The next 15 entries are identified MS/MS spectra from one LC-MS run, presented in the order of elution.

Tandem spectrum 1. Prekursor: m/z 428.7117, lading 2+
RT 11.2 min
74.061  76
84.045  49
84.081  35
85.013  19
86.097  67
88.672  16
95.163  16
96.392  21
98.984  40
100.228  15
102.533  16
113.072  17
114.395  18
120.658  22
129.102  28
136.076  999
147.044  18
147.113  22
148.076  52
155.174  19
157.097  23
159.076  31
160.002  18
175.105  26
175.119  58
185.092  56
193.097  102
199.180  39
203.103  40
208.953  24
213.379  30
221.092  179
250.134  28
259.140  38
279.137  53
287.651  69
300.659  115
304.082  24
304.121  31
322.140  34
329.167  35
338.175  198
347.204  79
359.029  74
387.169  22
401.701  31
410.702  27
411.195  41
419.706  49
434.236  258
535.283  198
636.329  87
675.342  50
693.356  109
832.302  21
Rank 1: YGTTSATR [secure, 99%]
PTMs: none
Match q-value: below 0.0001
Observed mass: 855.409 Da
Ions assigned:
175.119 → y1
347.204 → y3
434.236 → y4
535.283 → y5
636.329 → y6
693.356 → y7
221.092 → b2
322.140 → b3
259.140 → y2-NH3
675.342 → y7-H2O
338.175 → y7-H2O++
193.097 → a2
419.706 → precursor-H2O++
159.076 → internal-GT
185.092 → internal-TT-H2O
203.103 → internal-TT
74.061 → Imm-T
136.076 → Imm-Y

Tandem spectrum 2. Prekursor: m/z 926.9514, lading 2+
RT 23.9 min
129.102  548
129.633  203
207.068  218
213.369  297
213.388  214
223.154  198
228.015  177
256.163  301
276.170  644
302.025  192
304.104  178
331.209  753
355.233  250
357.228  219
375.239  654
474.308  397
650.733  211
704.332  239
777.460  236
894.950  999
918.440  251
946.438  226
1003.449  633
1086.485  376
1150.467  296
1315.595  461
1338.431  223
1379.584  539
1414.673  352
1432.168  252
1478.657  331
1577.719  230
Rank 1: FKVVTQM[Oxidation]GNQGGSGDGVR [probable, 90%]
PTMs: oxidation on M7
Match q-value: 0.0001
Observed mass: 1851.888 Da
Ions assigned:
331.209 → y3
704.332 → y8
946.438 → y10
1003.449 → y11
1379.584 → y14
1478.657 → y15
1577.719 → y16
276.170 → b2
375.239 → b3
474.308 → b4
1086.485 → y12-CH4SO
1315.595 → y14-CH4SO
1414.673 → y15-CH4SO
357.228 → b3-H2O
894.950 → precursor-CH4SO++
918.440 → precursor-NH3++

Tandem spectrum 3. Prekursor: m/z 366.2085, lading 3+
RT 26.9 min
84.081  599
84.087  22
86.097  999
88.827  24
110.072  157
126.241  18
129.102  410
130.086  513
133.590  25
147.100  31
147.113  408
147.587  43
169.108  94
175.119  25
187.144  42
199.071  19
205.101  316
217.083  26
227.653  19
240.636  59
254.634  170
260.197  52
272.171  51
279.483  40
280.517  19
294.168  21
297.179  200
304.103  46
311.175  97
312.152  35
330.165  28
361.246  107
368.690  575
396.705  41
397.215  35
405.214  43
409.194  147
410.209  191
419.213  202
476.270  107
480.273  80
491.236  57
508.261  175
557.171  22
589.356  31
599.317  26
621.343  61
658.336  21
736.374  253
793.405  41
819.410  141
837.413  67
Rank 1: HRDVLDTLK [secure, 99%]
PTMs: none
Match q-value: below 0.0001
Observed mass: 1095.604 Da
Ions assigned:
147.113 → y1
260.197 → y2
361.246 → y3
476.270 → y4
589.356 → y5
480.273 → y8++
294.168 → b2
147.587 → b2++
409.194 → b3
205.101 → b3++
508.261 → b4
254.634 → b4++
621.343 → b5
311.175 → b5++
736.374 → b6
368.690 → b6++
837.413 → b7
419.213 → b7++
129.102 → y1-H2O
130.086 → y1-NH3
491.236 → b4-NH3
819.410 → b7-H2O
410.209 → b7-H2O++
199.071 → internal-DT-H2O
217.083 → internal-DT
330.165 → internal-LDT
84.081 → Imm-K-NH3
86.097 → Imm-L/I
110.072 → Imm-H

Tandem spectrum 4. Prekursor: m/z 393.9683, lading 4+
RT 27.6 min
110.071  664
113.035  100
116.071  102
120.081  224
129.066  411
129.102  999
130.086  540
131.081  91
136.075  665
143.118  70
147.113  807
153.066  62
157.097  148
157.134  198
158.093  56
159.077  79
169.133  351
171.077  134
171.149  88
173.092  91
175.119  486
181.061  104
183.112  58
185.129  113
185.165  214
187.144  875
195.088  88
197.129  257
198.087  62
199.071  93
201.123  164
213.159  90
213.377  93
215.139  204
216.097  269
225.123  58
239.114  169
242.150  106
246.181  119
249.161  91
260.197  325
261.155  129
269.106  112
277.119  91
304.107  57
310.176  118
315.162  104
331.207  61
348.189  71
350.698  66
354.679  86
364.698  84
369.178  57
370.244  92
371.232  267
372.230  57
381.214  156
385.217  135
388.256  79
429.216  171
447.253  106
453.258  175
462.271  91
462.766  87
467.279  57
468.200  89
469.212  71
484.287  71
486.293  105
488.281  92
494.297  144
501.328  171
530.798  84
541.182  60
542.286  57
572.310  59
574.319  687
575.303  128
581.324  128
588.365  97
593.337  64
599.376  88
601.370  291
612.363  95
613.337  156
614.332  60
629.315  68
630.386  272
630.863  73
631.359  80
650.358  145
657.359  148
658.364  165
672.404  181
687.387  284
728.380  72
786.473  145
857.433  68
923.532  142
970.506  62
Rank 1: TNPVTHHGVELQLK [secure, 99%]
PTMs: none
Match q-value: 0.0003
Observed mass: 1571.844 Da
Ions assigned:
147.113 → y1
260.197 → y2
388.256 → y3
630.386 → y5
786.473 → y7
923.532 → y8
462.271 → y8++
530.798 → y9++
581.324 → y10++
630.863 → y11++
453.258 → y12+++
216.097 → b2
315.162 → b9+++
129.102 → y1-H2O
130.086 → y1-NH3
370.244 → y3-H2O
371.232 → y3-NH3
198.087 → b2-H2O
199.071 → b2-NH3
629.315 → internal-PVTHHG
110.071 → Imm-H
631.359 → y11++ iso1

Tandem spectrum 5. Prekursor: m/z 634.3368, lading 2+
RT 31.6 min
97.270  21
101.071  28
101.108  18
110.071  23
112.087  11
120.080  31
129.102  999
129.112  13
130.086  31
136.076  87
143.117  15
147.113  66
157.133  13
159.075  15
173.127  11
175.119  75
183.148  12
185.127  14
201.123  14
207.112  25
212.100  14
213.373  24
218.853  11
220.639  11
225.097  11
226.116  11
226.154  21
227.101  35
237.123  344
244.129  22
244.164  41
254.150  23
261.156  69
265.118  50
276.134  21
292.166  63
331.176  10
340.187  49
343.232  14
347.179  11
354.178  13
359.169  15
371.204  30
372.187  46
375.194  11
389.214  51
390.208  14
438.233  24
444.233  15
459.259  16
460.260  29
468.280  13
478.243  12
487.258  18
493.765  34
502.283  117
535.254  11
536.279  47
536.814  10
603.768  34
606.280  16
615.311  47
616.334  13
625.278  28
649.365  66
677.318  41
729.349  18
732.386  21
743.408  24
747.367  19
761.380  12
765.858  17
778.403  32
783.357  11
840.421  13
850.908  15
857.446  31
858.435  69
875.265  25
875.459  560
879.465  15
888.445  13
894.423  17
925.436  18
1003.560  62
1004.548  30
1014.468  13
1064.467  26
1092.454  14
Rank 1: TYKPELFQNK [secure, 99%]
PTMs: none
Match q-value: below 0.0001
Observed mass: 1266.659 Da
Ions assigned:
147.113 → y1
261.156 → y2
389.214 → y3
536.279 → y4
649.365 → y5
778.403 → y6
875.459 → y7
438.233 → y7++
1003.560 → y8
502.283 → y8++
265.118 → b2
732.386 → b6
879.465 → b7
129.102 → y1-H2O
130.086 → y1-NH3
244.129 → y2-NH3
371.204 → y3-H2O
372.187 → y3-NH3
761.380 → y6-NH3
857.446 → y7-H2O
858.435 → y7-NH3
493.765 → y8-NH3++
237.123 → a2
226.154 → internal-KP
227.101 → internal-PE
276.134 → internal-FQ
292.166 → internal-YK
340.187 → internal-PEL
468.280 → internal-KPEL
487.258 → internal-PELF
615.311 → internal-PELFQ
101.071 → Imm-Q
101.108 → Imm-K
120.080 → Imm-F
136.076 → Imm-Y

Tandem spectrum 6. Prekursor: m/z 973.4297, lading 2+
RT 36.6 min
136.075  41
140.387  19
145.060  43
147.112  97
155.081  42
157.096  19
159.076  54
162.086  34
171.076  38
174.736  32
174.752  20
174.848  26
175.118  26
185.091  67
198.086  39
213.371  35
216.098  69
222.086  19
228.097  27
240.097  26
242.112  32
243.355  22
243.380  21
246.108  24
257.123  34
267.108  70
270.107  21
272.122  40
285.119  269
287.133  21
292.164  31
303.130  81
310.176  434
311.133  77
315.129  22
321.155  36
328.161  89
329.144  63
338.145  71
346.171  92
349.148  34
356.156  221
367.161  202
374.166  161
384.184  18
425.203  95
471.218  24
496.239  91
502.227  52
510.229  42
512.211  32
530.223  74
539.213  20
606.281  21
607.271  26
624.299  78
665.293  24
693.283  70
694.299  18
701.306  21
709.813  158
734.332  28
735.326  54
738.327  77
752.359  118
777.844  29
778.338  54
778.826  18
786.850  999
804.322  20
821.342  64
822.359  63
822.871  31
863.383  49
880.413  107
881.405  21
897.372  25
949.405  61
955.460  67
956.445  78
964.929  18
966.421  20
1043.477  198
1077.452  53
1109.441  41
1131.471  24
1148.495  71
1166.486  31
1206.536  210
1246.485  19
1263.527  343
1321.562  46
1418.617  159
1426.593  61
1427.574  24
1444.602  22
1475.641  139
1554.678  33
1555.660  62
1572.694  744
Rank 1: SASGAPGPDYYQQQADYK [secure, 99%]
PTMs: none
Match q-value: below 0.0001
Observed mass: 1944.845 Da
Ions assigned:
147.112 → y1
310.176 → y2
425.203 → y3
496.239 → y4
624.299 → y5
752.359 → y6
880.413 → y7
1043.477 → y8
1206.536 → y9
1321.562 → y10
1418.617 → y11
709.813 → y11++
1475.641 → y12
738.327 → y12++
1572.694 → y13
786.850 → y13++
159.076 → b2
246.108 → b3
303.130 → b4
374.166 → b5
471.218 → b6
292.164 → y2-H2O
606.281 → y5-H2O
607.271 → y5-NH3
735.326 → y6-NH3
863.383 → y7-NH3
701.306 → y11-NH3++
1554.678 → y13-H2O
1555.660 → y13-NH3
777.844 → y13-H2O++
778.338 → y13-NH3++
228.097 → b3-H2O
285.119 → b4-H2O
356.156 → b5-H2O
510.229 → b7-H2O
346.171 → a5
145.060 → internal-SG
155.081 → internal-PG
198.086 → internal-ASG-H2O
216.098 → internal-ASG
257.123 → internal-QQ
270.107 → internal-GPD
287.133 → internal-ASGA
315.129 → internal-QAD
328.161 → internal-QQA
367.161 → internal-PGPD
530.223 → internal-PGPDY
539.213 → internal-PDYY
693.283 → internal-PGPDYY
136.075 → Imm-Y

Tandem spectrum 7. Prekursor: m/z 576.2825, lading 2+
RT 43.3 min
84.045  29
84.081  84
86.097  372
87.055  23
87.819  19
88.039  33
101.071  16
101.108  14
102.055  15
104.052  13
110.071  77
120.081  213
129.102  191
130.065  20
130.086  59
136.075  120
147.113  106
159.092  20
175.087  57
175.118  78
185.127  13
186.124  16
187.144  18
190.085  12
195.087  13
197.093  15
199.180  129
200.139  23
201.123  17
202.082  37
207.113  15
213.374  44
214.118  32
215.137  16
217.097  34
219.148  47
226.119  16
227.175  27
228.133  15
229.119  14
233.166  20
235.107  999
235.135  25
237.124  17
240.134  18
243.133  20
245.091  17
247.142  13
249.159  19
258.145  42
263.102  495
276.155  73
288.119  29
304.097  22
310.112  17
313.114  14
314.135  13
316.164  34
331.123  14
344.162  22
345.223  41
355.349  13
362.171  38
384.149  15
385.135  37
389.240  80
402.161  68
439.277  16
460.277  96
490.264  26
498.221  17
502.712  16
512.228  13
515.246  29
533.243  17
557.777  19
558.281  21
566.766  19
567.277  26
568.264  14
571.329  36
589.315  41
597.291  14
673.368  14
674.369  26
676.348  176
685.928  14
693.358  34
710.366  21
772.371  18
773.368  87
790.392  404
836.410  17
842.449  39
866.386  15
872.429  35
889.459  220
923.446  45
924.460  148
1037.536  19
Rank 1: DFVNSEALEK [secure, 99%]
PTMs: none
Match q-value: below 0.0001
Observed mass: 1150.550 Da
Ions assigned:
147.113 → y1
276.155 → y2
389.240 → y3
460.277 → y4
589.315 → y5
676.348 → y6
790.392 → y7
889.459 → y8
263.102 → b2
362.171 → b3
129.102 → y1-H2O
130.086 → y1-NH3
258.145 → y2-H2O
773.368 → y7-NH3
872.429 → y8-NH3
245.091 → b2-H2O
344.162 → b3-H2O
88.039 → a1
235.107 → a2
567.277 → precursor-H2O++
185.127 → internal-AL
186.124 → internal-VN-CO
202.082 → internal-NS
214.118 → internal-VN
215.137 → internal-LE-CO
219.148 → internal-FV-CO
243.133 → internal-LE
247.142 → internal-FV
288.119 → internal-SEA
313.114 → internal-NSE-H2O
331.123 → internal-NSE
402.161 → internal-NSEA
84.045 → Imm-E-H2O
84.081 → Imm-K-NH3
86.097 → Imm-L/I
87.055 → Imm-N
101.108 → Imm-K
102.055 → Imm-E
120.081 → Imm-F

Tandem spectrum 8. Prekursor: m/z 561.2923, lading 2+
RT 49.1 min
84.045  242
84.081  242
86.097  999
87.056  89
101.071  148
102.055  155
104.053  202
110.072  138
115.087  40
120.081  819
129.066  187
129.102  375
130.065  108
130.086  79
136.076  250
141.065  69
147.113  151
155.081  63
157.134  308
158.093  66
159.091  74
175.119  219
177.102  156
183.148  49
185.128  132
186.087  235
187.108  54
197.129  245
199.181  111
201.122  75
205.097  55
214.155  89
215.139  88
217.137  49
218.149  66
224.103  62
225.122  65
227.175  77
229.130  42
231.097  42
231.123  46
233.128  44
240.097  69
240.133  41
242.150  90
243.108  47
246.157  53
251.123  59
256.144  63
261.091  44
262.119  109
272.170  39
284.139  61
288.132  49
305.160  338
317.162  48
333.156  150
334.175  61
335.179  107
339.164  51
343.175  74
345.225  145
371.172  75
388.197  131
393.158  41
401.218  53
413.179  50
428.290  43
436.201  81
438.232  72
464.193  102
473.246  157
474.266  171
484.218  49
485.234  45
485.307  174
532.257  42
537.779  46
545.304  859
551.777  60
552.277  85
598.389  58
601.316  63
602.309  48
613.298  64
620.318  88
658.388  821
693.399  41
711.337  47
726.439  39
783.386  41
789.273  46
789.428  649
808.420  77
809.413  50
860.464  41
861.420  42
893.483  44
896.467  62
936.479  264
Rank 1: AGGFMIAEVAR [secure, 99%]
PTMs: none
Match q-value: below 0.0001
Observed mass: 1120.570 Da
Ions assigned:
175.119 → y1
246.157 → y2
345.225 → y3
474.266 → y4
545.304 → y5
658.388 → y6
789.428 → y7
129.066 → b2
186.087 → b3
333.156 → b4
464.193 → b5
229.130 → y2-NH3
101.071 → a2
158.093 → a3
305.160 → a4
436.201 → a5
157.134 → internal-IA-CO
177.102 → internal-GF-CO
185.128 → internal-IA
205.097 → internal-GF
262.119 → internal-GGF
393.158 → internal-GGFM
84.045 → Imm-E-H2O
86.097 → Imm-L/I
102.055 → Imm-E
104.053 → Imm-M
120.081 → Imm-F
Further peaks fit a co-eluting peptide: EINQQITEQIGPIAK [z=3] - y1 147.113, y2 218.149, b4 485.234, y5 485.307, y6 598.389, b5 613.298

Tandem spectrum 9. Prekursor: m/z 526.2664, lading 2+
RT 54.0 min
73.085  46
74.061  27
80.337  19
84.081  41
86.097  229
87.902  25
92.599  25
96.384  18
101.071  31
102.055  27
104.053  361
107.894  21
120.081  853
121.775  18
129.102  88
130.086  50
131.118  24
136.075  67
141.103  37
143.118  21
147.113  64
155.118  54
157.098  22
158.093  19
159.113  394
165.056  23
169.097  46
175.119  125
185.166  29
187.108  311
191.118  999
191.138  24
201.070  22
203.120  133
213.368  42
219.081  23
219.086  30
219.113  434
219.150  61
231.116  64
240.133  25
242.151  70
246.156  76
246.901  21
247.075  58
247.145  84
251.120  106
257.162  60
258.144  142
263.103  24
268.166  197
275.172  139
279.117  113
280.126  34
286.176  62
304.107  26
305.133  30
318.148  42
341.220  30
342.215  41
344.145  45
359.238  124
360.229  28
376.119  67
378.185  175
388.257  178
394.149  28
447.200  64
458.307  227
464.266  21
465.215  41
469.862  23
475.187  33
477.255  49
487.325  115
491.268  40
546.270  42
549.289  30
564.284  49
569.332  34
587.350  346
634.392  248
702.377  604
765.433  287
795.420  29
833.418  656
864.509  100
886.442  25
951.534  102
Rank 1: AFMDEVIAR [secure, 99%]
PTMs: none
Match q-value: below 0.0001
Observed mass: 1050.518 Da
Ions assigned:
175.119 → y1
246.156 → y2
359.238 → y3
458.307 → y4
587.350 → y5
702.377 → y6
833.418 → y7
219.113 → b2
158.093 → y1-NH3
342.215 → y3-NH3
191.118 → a2
219.081 → internal-MD-CO
247.075 → internal-MD
251.120 → internal-FM-CO
279.117 → internal-FM
344.145 → internal-DEV
376.119 → internal-MDE
475.187 → internal-MDEV
86.097 → Imm-L/I
102.055 → Imm-E
104.053 → Imm-M
120.081 → Imm-F
Further peaks fit a co-eluting peptide: VSVMFVIQK [z=2] - y1 147.113, b2 187.108, y2 275.172, b3 286.176, y3 388.257, y4 487.325, b5 564.284, y5 634.392, y6 765.433, y8 951.534

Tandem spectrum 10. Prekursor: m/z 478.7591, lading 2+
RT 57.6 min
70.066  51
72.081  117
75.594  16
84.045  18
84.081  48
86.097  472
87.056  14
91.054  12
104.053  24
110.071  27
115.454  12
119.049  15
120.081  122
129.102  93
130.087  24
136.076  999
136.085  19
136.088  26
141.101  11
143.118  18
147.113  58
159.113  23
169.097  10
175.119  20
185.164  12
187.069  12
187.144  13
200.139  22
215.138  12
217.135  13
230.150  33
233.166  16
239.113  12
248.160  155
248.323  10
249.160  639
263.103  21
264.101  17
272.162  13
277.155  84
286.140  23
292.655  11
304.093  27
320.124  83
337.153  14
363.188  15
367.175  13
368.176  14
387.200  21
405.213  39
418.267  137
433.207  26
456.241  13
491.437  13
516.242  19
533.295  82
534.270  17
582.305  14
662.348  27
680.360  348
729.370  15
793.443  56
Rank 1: YLFDGLTK [secure, 99%]
PTMs: none
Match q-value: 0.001
Observed mass: 955.504 Da
Ions assigned:
147.113 → y1
248.160 → y2
418.267 → y4
533.295 → y5
680.360 → y6
793.443 → y7
277.155 → b2
129.102 → y1-H2O
130.087 → y1-NH3
230.150 → y2-H2O
662.348 → y6-H2O
249.160 → a2
187.144 → internal-LT-CO
215.138 → internal-LT
263.103 → internal-FD
272.162 → internal-GLT
286.140 → internal-DGL
320.124 → internal-FDG
433.207 → internal-LFDG
84.081 → Imm-K-NH3
86.097 → Imm-L/I
120.081 → Imm-F
136.076 → Imm-Y

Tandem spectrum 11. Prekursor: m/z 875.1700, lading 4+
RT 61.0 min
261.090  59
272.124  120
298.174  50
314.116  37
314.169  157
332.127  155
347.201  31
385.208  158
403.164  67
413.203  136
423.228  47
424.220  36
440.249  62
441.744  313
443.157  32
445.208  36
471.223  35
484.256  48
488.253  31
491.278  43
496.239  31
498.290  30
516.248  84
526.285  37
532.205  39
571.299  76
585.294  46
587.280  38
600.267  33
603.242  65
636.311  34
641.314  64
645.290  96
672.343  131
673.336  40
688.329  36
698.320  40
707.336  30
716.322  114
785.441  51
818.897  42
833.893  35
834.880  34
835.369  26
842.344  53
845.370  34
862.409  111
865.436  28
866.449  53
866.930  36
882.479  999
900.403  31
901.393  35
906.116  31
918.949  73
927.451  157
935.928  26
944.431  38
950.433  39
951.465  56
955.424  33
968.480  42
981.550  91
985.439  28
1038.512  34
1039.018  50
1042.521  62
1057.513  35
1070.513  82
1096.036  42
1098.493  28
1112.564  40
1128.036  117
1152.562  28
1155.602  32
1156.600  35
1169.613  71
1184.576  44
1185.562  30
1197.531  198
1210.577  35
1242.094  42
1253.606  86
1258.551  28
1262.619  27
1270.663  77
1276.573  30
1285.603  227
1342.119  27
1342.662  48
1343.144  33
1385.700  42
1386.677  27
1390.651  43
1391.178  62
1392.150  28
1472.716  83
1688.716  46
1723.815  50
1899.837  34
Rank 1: LAEAMEAP[Oxidation]ISDVDGM[Oxidation]VIGGHSDTGMVPLTSHATR [probable, 85%]
PTMs: oxidation on P8 and oxidation on M15
Observed mass: 3496.651 Da
Ions assigned:
347.201 → y3
484.256 → y4
571.299 → y5
672.343 → y6
785.441 → y7
882.479 → y8
441.744 → y8++
981.550 → y9
491.278 → y9++
1169.613 → y11
1270.663 → y12
424.220 → y12+++
1385.700 → y13
1472.716 → y14
833.893 → y16++
1723.815 → y17
862.409 → y17++
918.949 → y18++
968.480 → y19++
1070.513 → y21++
1128.036 → y22++
314.169 → b3
385.208 → b4
516.248 → b5
645.290 → b6
716.322 → b7
865.436 → y8-NH3
1152.562 → y11-NH3
1253.606 → y12-NH3
1038.512 → y21-CH4SO++
1096.036 → y22-CH4SO++
698.320 → b7-H2O
488.253 → a5
688.329 → a7
261.090 → internal-ME
272.124 → internal-AEA
298.174 → internal-AP[Oxidation]I
314.116 → internal-EAM-H2O
332.127 → internal-EAM
403.164 → internal-AEAM
1039.018 → y21-CH4SO++ iso1

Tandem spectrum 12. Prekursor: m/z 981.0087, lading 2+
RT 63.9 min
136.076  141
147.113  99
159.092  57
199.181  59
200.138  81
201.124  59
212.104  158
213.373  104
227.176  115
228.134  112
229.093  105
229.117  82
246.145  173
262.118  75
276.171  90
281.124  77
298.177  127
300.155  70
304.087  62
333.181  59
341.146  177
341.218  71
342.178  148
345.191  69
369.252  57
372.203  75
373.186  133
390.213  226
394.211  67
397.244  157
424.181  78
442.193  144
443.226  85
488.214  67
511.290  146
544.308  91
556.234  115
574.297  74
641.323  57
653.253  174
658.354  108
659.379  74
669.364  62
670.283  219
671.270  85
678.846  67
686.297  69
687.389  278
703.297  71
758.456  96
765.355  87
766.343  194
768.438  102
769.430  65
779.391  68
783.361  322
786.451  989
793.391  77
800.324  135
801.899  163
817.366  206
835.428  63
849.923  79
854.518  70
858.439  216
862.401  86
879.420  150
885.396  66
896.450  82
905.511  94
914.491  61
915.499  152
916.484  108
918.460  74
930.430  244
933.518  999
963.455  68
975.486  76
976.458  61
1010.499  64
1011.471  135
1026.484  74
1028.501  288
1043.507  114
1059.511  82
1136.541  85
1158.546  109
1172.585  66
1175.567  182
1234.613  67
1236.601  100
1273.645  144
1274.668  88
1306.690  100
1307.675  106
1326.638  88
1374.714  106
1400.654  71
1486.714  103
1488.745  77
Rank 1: KFNPSLVFPNETNNLLN [secure, 99%]
PTMs: none
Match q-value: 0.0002
Observed mass: 1960.003 Da
Ions assigned:
246.145 → y2
1028.501 → y9
1175.567 → y10
276.171 → b2
390.213 → b3
574.297 → b5
786.451 → b7
933.518 → b8
1374.714 → b12
1488.745 → b13
801.899 → b14++
858.439 → b15++
228.134 → y2-H2O
229.117 → y2-NH3
341.218 → y3-H2O
1010.499 → y9-H2O
1011.471 → y9-NH3
1158.546 → y10-NH3
372.203 → b3-H2O
373.186 → b3-NH3
768.438 → b7-H2O
769.430 → b7-NH3
916.484 → b8-NH3
678.846 → b12-H2O++
793.391 → b14-NH3++
849.923 → b15-NH3++
758.456 → a7
199.181 → internal-LL-CO
201.124 → internal-SL
212.104 → internal-NP
227.176 → internal-LL
229.093 → internal-NN
262.118 → internal-FN
298.177 → internal-PSL
341.146 → internal-PNE
342.178 → internal-NNL
397.244 → internal-PSLV
442.193 → internal-PNET
443.226 → internal-TNNL
488.214 → internal-FPNE
556.234 → internal-PNETN
670.283 → internal-PNETNN

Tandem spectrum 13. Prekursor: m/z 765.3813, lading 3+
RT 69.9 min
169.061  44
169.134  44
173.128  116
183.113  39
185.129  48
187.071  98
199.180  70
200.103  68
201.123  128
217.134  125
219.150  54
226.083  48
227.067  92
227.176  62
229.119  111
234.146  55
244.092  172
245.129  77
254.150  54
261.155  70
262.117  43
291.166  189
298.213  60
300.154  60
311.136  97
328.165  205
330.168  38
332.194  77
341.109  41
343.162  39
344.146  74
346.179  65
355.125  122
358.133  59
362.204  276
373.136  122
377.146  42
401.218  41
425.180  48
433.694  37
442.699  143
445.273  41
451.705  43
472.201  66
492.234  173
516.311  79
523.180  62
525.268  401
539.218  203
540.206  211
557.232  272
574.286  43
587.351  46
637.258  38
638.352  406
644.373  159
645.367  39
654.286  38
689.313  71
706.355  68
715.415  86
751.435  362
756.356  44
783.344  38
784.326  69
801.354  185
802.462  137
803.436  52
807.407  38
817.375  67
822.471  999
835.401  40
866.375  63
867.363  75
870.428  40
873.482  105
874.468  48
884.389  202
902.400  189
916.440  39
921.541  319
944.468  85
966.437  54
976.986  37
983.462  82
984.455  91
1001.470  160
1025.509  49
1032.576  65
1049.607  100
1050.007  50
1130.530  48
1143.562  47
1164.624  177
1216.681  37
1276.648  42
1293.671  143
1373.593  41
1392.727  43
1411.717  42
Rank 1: QAQNDPFTVEDQVAIIYAGSK [secure, 99%]
PTMs: none
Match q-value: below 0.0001
Observed mass: 2293.122 Da
Ions assigned:
234.146 → y2
291.166 → y3
362.204 → y4
525.268 → y5
638.352 → y6
751.435 → y7
822.471 → y8
921.541 → y9
1049.607 → y10
1164.624 → y11
1293.671 → y12
1392.727 → y13
200.103 → b2
328.165 → b3
557.232 → b5
654.286 → b6
801.354 → b7
902.400 → b8
1001.470 → b9
1373.593 → b12
1032.576 → y10-NH3
1276.648 → y12-NH3
311.136 → b3-NH3
425.180 → b4-NH3
539.218 → b5-H2O
540.206 → b5-NH3
637.258 → b6-NH3
783.344 → b7-H2O
784.326 → b7-NH3
884.389 → b8-H2O
983.462 → b9-H2O
173.128 → internal-TV-CO
183.113 → internal-TV-H2O
185.129 → internal-AI
199.180 → internal-II-CO
201.123 → internal-TV
217.134 → internal-PF-CO
227.176 → internal-II
229.119 → internal-VE
244.092 → internal-DQ
245.129 → internal-PF
298.213 → internal-AII
330.168 → internal-TVE
343.162 → internal-DQV
344.146 → internal-VED
346.179 → internal-PFT
355.125 → internal-EDQ-H2O
358.133 → internal-QND
373.136 → internal-EDQ
472.201 → internal-VEDQ
574.286 → internal-PFTVE
689.313 → internal-PFTVED

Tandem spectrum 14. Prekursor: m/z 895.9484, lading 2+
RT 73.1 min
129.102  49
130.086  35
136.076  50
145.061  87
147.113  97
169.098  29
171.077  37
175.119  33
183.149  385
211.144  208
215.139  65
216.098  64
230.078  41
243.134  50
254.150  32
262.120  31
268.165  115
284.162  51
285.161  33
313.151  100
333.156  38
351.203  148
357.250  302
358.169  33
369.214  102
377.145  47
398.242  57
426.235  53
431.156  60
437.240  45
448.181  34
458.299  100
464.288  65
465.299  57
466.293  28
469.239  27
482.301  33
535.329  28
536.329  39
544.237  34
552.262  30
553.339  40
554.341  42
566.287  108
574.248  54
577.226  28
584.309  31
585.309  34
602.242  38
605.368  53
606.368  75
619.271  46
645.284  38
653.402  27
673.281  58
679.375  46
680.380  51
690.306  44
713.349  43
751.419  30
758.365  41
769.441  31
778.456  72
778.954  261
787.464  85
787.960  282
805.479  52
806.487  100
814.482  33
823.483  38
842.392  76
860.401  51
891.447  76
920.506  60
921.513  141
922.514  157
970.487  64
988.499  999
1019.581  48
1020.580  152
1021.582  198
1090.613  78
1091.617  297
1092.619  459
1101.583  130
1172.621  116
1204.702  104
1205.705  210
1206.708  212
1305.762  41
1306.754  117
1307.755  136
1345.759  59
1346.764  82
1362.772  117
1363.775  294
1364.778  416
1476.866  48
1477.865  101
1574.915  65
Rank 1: LEDNFALPPIEEFEK [secure, 99%]
PTMs: none
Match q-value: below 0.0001
Observed mass: 1789.882 Da
Ions assigned:
147.113 → y1
552.262 → y4
891.447 → y7
988.499 → y8
1101.583 → y9
1172.621 → y10
243.134 → b2
619.271 → b5
690.306 → b6
129.102 → y1-H2O
130.086 → y1-NH3
970.487 → y8-H2O
602.242 → b5-NH3
673.281 → b6-NH3
215.139 → a2

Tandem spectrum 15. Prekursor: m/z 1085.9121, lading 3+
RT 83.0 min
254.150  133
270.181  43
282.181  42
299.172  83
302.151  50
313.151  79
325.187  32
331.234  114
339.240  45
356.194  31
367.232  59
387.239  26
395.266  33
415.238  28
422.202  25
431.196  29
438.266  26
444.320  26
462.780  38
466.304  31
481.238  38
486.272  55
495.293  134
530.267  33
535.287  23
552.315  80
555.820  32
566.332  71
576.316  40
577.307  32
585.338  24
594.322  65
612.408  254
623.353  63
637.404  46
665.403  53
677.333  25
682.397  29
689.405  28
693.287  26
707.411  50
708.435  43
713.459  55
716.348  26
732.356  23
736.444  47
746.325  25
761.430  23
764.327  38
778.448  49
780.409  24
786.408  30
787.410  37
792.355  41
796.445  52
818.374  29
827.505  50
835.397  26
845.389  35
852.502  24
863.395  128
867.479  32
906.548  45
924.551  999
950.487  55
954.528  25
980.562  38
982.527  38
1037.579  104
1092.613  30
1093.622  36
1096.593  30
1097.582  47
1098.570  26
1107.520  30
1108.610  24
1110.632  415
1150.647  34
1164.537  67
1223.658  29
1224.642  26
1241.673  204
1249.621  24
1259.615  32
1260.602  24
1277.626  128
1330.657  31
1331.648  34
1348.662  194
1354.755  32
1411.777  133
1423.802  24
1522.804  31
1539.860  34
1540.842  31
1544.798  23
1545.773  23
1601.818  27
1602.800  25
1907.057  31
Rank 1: VLGMEFDAPFGIAPVGLQGLM[Oxidation]WPNSPAILAK [probable, 90%]
PTMs: oxidation on M21
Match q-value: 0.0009
Observed mass: 3254.714 Da
Ions assigned:
331.234 → y3
444.320 → y4
612.408 → y6
954.528 → y18++
270.181 → b3
530.267 → b5
677.333 → b6
792.355 → b7
863.395 → b8
1107.520 → b10
1164.537 → b11
1277.626 → b12
1348.662 → b13
1544.798 → b15
1601.818 → b16
796.445 → y8-NH3
1037.579 → y20-H2O++
1223.658 → y24-H2O++
845.389 → b8-H2O
1259.615 → b12-H2O
1330.657 → b13-H2O
835.397 → a8
254.150 → internal-PVG
282.181 → internal-IAP
299.172 → internal-GLQ
302.151 → internal-LGM
325.187 → internal-APVG
356.194 → internal-GLQG
367.232 → internal-PVGL
395.266 → internal-PAIL
415.238 → internal-PFGI
431.196 → internal-LGME
466.304 → internal-PAILA
486.272 → internal-PFGIA
495.293 → internal-PVGLQ
552.315 → internal-PVGLQG
1331.648 → b13-H2O iso1

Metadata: Organism(s): Maribacter sp. MAR_2009_72. Recorded for this sample: strain: MAR_2009_72 (DSM 29384); material: cells; medium: HaHa_100V with 0.3 g/L casamino acids; treatment: galactose; dose: 2 g/L; time: harvest at OD600 0.25. The peptides result from digestion with trypsin. Instrument: Q Exactive HF (fragmentation by HCD).